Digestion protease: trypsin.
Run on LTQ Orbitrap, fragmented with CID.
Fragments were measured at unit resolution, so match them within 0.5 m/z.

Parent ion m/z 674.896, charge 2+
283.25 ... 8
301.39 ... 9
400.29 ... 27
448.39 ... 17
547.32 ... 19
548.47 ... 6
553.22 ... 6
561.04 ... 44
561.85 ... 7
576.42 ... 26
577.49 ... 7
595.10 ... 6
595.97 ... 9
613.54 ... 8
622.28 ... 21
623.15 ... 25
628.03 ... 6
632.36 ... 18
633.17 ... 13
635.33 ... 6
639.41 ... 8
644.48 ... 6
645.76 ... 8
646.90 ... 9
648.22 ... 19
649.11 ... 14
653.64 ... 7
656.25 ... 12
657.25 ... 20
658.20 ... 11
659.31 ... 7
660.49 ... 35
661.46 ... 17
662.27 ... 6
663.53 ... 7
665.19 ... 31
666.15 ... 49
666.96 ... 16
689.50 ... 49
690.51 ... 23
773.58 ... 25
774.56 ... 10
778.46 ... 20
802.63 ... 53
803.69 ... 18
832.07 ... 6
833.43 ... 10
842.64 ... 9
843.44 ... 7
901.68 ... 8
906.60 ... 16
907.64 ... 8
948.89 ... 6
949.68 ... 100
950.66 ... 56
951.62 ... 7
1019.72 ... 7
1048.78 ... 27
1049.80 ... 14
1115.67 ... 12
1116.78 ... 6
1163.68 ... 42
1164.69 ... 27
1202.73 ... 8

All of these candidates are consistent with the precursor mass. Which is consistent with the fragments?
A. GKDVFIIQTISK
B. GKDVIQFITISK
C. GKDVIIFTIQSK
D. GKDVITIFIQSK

Candidate A: GKDVFIIQTISK. Count of matched b and y ions: 15 for A, 10 for B, 9 for C and 8 for D.

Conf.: secure, 99%
Labelled peaks:
mz,ion
283.25,b3-H2O
301.39,b3
400.29,b4
448.39,y4
547.32,b5
548.47,b5 13C
576.42,y5
577.49,y5 13C
660.49,b6
661.46,b6 13C
666.15,p-H2O(2+)
689.50,y6
690.51,y6 13C
773.58,b7
774.56,b7 13C
802.63,y7
803.69,y7 13C
901.68,b8
949.68,y8
950.66,y8 13C
1048.78,y9
1049.80,y9 13C
1115.67,b10
1116.78,b10 13C
1163.68,y10
1164.69,y10 13C
1202.73,b11